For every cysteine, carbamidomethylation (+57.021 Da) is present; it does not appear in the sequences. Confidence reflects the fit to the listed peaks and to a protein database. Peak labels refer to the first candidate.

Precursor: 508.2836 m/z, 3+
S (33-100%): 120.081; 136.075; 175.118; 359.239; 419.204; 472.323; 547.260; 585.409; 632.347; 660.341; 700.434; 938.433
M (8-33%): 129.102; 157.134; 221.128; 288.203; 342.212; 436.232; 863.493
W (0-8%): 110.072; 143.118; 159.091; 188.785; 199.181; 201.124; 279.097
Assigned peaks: 175.12 is y1, 288.20 is y2, 359.24 is y3, 472.32 is y4, 585.41 is y5, 700.43 is y6, 863.49 is y7, 419.20 is b3, 547.26 is b4, 660.34 is b5, 938.43 is b7, 342.21 is y3-NH3, 632.35 is a5, 279.10 is internal YD, 120.08 is Imm-F, 136.08 is Imm-Y
Proposed peptides:
  RFDQIYDLIAIR - confident
Molecular formula: C70H111N19O19
Calculated monoisotopic mass: 1521.8304 Da
Bonds covered: 9 of 11
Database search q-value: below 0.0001
From protein: GTP diphosphokinase (IGS65_007020, A0AAX1K114)
Protein positions: 258-269
Measured neutral mass: 1521.829 Da
Order not shown by the fragments: R1-D3

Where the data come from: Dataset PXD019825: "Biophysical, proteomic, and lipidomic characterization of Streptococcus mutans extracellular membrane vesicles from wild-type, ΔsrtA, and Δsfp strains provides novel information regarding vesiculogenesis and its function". Biological source: Streptococcus mutans serotype C. Sample details: material: cytoplasmic membrane; medium: Terleckyj defined medium; genotype: srtA deletion. The enzyme used for digestion was trypsin. Run on Q Exactive HF.